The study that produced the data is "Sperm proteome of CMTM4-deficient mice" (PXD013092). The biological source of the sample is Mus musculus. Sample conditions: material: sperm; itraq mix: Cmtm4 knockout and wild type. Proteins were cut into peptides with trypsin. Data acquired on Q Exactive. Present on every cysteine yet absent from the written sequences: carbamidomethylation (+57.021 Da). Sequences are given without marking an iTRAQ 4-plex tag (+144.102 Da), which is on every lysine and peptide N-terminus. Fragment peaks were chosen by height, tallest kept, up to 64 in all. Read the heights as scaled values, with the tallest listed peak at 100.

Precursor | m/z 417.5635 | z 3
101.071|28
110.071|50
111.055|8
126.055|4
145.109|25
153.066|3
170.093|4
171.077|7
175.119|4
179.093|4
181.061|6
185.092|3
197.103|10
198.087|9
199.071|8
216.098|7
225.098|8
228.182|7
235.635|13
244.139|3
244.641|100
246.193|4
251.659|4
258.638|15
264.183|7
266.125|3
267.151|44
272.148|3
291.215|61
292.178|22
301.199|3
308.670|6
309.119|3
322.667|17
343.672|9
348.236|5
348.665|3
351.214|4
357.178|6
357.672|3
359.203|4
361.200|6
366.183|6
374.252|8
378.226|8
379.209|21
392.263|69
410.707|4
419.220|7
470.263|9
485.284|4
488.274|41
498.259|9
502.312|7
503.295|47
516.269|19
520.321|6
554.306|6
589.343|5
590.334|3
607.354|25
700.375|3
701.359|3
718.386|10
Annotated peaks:
ion	m/z
y1 +K	291.215
y2 +T	392.263
y3 +Q	520.321
y4 +S	607.354
b1 +F	292.178
b2 +S	379.209
b3 +H	516.269
b3^2	258.638
b4^2 +Q	322.667
b5^2 +S	366.183
y2-H2O	374.252
y3-H2O	502.312
y3-NH3	503.295
y3-H2O^2	251.659
y4-H2O	589.343
y5-NH3	718.386
y5-H2O^2	359.203
b2-H2O	361.200
b3-H2O	498.259
b5-H2O^2	357.178
b5-NH3^2	357.672
a1	264.183
a2	351.214
a3	488.274
internal SH-CO	197.103
internal QS-H2O	198.087
internal QS	216.098
internal SH	225.098
internal HQ	266.125
immonium Q	101.071
immonium H	110.071
intact tag	145.109
Top candidate: FSHQSQTK, probability 99%
Modified residues: only the fixed ones
Elemental formula: C49[13C]6H87N15[15N]2O16
Precursor error: +2.2 ppm
Matched intensity: 65%
Order taken from the database: none